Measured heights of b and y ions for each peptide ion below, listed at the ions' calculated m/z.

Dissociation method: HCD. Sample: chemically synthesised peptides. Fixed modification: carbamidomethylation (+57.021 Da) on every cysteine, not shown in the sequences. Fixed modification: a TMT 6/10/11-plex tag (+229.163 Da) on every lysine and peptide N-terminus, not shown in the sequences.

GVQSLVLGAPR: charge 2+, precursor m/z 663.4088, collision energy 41
(1054.646, 0.08) (b9+)
(1039.626, 0.09) (y10+)
(983.609, 0.25) (b8+)
(940.557, 0.22) (y9+)
(926.587, 0.17) (b7+)
(813.503, 0.78) (b6+)
(812.499, 0.26) (y8+)
(725.467, 0.11) (y7+)
(714.435, 1.00) (b5+)
(612.383, 0.15) (y6+)
(601.351, 0.88) (b4+)
(514.319, 0.40) (b3+)
(513.314, 0.21) (y5+)
(400.230, 0.17) (y4+)
(386.260, 0.33) (b2+)
(343.209, 0.10) (y3+)
(287.192, 0.49) (b1+)
(272.172, 0.39) (y2+)
(175.119, 0.35) (y1+)

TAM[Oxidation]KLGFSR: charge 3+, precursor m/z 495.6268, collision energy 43
(1019.632, 0.02) (b5+)
(612.365, 0.03) (b7++)
(579.325, 0.13) (y5+)
(538.831, 0.07) (b6++)
(510.320, 0.14) (b5++)
(468.795, 0.29) (y6++)
(466.241, 0.20) (y4+)
(453.778, 0.12) (b4++)
(409.219, 0.05) (y3+)
(402.255, 0.26) (b2+)
(331.218, 0.32) (b1+)
(262.151, 0.12) (y2+)
(175.119, 1.00) (y1+)

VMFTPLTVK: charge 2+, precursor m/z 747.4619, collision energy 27
(1165.685, 0.43) (y8+)
(1118.648, 0.09) (b8+)
(1034.645, 0.22) (y7+)
(1019.580, 0.12) (b7+)
(918.532, 0.10) (b6+)
(887.576, 0.29) (y6+)
(786.529, 1.00) (y5+)
(708.395, 0.76) (b4+)
(607.348, 0.39) (b3+)
(576.392, 0.11) (y3+)
(475.344, 0.13) (y2+)
(460.279, 0.28) (b2+)
(376.276, 0.42) (y1+)
(329.239, 0.60) (b1+)

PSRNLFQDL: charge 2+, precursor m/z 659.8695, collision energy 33
(944.552, 0.04) (b6+)
(594.322, 1.00) (b8++)
(536.809, 0.21) (b7++)
(472.779, 0.08) (b6++)

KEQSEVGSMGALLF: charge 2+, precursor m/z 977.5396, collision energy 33
(1562.825, 0.02) (b11+)
(1491.788, 0.01) (b10+)
(1303.726, 0.02) (b8+)
(1216.694, 0.02) (b7+)
(1159.672, 0.03) (b6+)
(1060.604, 0.04) (b5+)
(931.561, 0.01) (b4+)
(895.000, 0.07) (b13++)
(844.529, 0.02) (b3+)
(838.458, 0.36) (b12++)
(781.916, 1.00) (b11++)
(746.398, 0.74) (b10++)
(717.887, 0.16) (b9++)
(716.471, 0.02) (b2+)
(652.367, 0.19) (b8++)
(608.851, 0.08) (b7++)
(587.428, 0.02) (b1+)
(279.170, 0.05) (y2+)
(166.086, 0.01) (y1+)

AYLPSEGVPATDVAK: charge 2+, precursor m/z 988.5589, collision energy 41
(1399.763, 0.02) (y12+)
(1086.636, 0.02) (y9+)
(1046.572, 0.03) (b8+)
(947.504, 0.08) (b7+)
(930.546, 0.19) (y7+)
(890.482, 0.04) (b6+)
(833.493, 0.02) (y6+)
(762.456, 0.05) (y5+)
(761.440, 0.02) (b5+)
(661.408, 0.05) (y4+)
(577.355, 0.38) (b3+)
(546.381, 0.21) (y3+)
(464.271, 1.00) (b2+)
(447.313, 0.21) (y2+)
(376.276, 0.25) (y1+)
(301.207, 0.85) (b1+)

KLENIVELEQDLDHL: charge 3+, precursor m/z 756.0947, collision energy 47
(1284.793, 0.03) (b7+)
(1155.750, 0.03) (b6+)
(1056.682, 0.05) (b5+)
(943.598, 0.20) (b4+)
(829.555, 0.06) (b3+)
(700.512, 0.04) (b2+)
(699.442, 0.02) (b8++)
(642.900, 0.30) (b7++)
(587.428, 0.14) (b1+)
(578.379, 0.29) (b6++)
(528.845, 0.48) (b5++)
(497.272, 0.01) (y4+)
(472.302, 1.00) (b4++)
(415.281, 0.38) (b3++)
(384.188, 0.07) (y3+)
(350.760, 0.07) (b2++)
(294.218, 0.12) (b1++)
(269.161, 0.33) (y2+)

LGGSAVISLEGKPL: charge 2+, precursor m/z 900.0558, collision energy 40
(1456.857, 0.03) (y13+)
(1342.814, 0.02) (y11+)
(1255.782, 0.02) (y10+)
(1213.699, 0.09) (b11+)
(1184.745, 0.02) (y9+)
(1156.677, 0.16) (b10+)
(1085.677, 0.07) (y8+)
(1027.635, 0.11) (b9+)
(972.593, 0.14) (y7+)
(914.551, 0.34) (b8+)
(885.561, 0.07) (y6+)
(827.519, 0.45) (b7+)
(785.982, 0.24) (b12++)
(772.477, 0.28) (y5+)
(714.435, 0.99) (b6+)
(643.434, 0.33) (y4+)
(615.366, 1.00) (b5+)
(586.413, 0.10) (y3+)
(544.329, 0.67) (b4+)
(457.297, 0.26) (b3+)
(400.276, 0.25) (b2+)
(343.254, 0.54) (b1+)
(229.155, 0.16) (y2+)

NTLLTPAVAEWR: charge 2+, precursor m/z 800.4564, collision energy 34
(1256.700, 0.24) (y11+)
(1239.715, 0.17) (b10+)
(1155.652, 0.23) (y10+)
(1110.672, 0.11) (b9+)
(1042.568, 0.39) (y9+)
(1039.635, 0.13) (b8+)
(940.567, 0.30) (b7+)
(929.484, 0.30) (y8+)
(828.436, 0.55) (y7+)
(772.477, 0.76) (b5+)
(731.383, 0.07) (y6+)
(671.429, 0.73) (b4+)
(660.346, 0.07) (y5+)
(561.278, 0.06) (y4+)
(558.345, 0.69) (b3+)
(445.261, 0.58) (b2+)
(361.198, 1.00) (y2+)
(344.213, 0.51) (b1+)
(175.119, 0.58) (y1+)

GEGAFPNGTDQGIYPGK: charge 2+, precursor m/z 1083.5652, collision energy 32
(1636.781, 0.05) (b14+)
(1622.838, 0.01) (y13+)
(1475.769, 0.10) (y12+)
(1473.717, 0.08) (b13+)
(1378.716, 0.02) (y11+)
(1360.633, 0.13) (b12+)
(1303.612, 0.05) (b11+)
(1264.673, 0.03) (y10+)
(1207.652, 0.01) (y9+)
(1175.553, 0.16) (b10+)
(1106.604, 0.04) (y8+)
(1060.526, 0.03) (b9+)
(991.577, 0.09) (y7+)
(959.478, 0.04) (b8+)
(902.457, 0.10) (b7+)
(863.519, 0.10) (y6+)
(806.497, 0.04) (y5+)
(788.414, 0.02) (b6+)
(693.413, 0.41) (y4+)
(691.361, 0.57) (b5+)
(544.293, 0.51) (b4+)
(530.350, 1.00) (y3+)
(473.256, 0.14) (b3+)
(433.297, 0.06) (y2+)
(416.234, 0.14) (b2+)
(376.276, 0.18) (y1+)
(287.192, 0.05) (b1+)

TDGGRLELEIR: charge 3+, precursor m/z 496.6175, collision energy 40
(772.456, 0.23) (y6+)
(716.389, 0.03) (b5+)
(659.372, 0.25) (y5+)
(657.367, 0.06) (b10++)
(600.825, 0.43) (b9++)
(579.317, 0.08) (y10++)
(560.288, 0.14) (b4+)
(536.303, 0.16) (b8++)
(530.330, 0.30) (y4+)
(521.804, 0.52) (y9++)
(503.266, 0.12) (b3+)
(479.761, 0.41) (b7++)
(464.782, 0.03) (y7++)
(446.245, 0.43) (b2+)
(417.246, 0.14) (y3+)
(415.240, 0.05) (b6++)
(358.698, 0.19) (b5++)
(331.218, 0.10) (b1+)
(288.203, 0.94) (y2+)
(175.119, 1.00) (y1+)

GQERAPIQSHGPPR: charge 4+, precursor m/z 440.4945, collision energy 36
(650.337, 0.15) (y6+)
(598.833, 0.24) (b9++)
(563.305, 0.20) (y5+)
(555.317, 0.54) (b8++)
(544.293, 0.08) (b3+)
(491.288, 0.47) (b7++)
(434.746, 0.14) (b6++)
(426.246, 1.00) (y4+)
(415.250, 0.06) (b2+)
(386.219, 0.39) (b5++)
(369.224, 0.26) (y3+)
(350.701, 0.23) (b4++)
(325.672, 0.04) (y6++)
(282.156, 0.20) (y5++)
(272.172, 0.14) (y2+)
(175.119, 0.30) (y1+)

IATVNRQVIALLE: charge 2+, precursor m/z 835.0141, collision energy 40
(1326.774, 0.25) (y12+)
(1295.800, 0.09) (b10+)
(1255.737, 0.09) (y11+)
(1224.763, 0.08) (b9+)
(1111.678, 0.07) (b8+)
(1055.621, 0.08) (y9+)
(761.488, 0.09) (b12++)
(728.450, 0.16) (b5+)
(704.945, 0.33) (b11++)
(648.404, 1.00) (b10++)
(614.407, 0.33) (b4+)
(612.885, 0.69) (b9++)
(556.343, 0.49) (b8++)
(515.339, 0.30) (b3+)
(506.809, 0.26) (b7++)
(442.779, 0.34) (b6++)
(414.291, 0.29) (b2+)
(343.254, 0.68) (b1+)
(261.145, 0.34) (y2+)
(148.060, 0.26) (y1+)

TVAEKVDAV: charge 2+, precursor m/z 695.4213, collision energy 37
(1059.625, 0.05) (y8+)
(960.556, 0.08) (y7+)
(889.519, 0.04) (y6+)
(760.477, 0.07) (y5+)
(636.882, 0.09) (b8++)
(630.366, 0.12) (b4+)
(601.363, 1.00) (b7++)
(543.850, 0.11) (b6++)
(501.323, 0.08) (b3+)
(494.316, 0.14) (b5++)
(430.286, 0.13) (b2+)
(331.218, 0.17) (b1+)